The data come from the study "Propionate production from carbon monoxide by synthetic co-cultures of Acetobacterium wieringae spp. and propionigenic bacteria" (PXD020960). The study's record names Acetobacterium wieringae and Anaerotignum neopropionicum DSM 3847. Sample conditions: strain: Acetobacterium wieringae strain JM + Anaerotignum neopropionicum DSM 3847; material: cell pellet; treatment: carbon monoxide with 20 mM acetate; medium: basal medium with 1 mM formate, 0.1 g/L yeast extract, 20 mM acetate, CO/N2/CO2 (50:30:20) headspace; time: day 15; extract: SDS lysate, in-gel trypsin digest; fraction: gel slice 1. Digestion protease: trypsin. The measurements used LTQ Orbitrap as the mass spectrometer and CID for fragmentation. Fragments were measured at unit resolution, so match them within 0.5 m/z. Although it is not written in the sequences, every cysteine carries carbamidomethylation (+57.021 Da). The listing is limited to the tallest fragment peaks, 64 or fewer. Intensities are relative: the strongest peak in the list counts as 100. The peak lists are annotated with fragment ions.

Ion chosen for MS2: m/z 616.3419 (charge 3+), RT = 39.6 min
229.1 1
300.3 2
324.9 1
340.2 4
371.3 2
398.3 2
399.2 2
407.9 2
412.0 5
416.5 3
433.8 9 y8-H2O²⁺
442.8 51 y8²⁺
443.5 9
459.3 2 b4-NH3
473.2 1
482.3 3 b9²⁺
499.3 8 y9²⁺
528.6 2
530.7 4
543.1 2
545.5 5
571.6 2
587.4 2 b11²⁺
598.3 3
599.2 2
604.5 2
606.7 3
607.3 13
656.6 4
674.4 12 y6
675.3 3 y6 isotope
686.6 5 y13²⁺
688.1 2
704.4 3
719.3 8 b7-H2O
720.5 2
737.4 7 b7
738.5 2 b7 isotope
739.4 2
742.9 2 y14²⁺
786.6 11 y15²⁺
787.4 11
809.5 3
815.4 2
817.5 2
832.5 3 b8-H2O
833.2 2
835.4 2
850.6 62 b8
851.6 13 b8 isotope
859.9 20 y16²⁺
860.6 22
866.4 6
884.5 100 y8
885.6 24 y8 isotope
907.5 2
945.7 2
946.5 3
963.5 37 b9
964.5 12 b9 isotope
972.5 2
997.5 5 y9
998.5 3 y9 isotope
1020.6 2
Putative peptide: KFSISSSIIPLEFGGHK [0.99]
Modifications: none
Calculated mass: 1845.9989 Da
Precursor mass error: +2.7 ppm
Intensity explained: 74%
Observed mass: 1846.004 Da
Order not shown by the fragments: P10-L11, E12-K17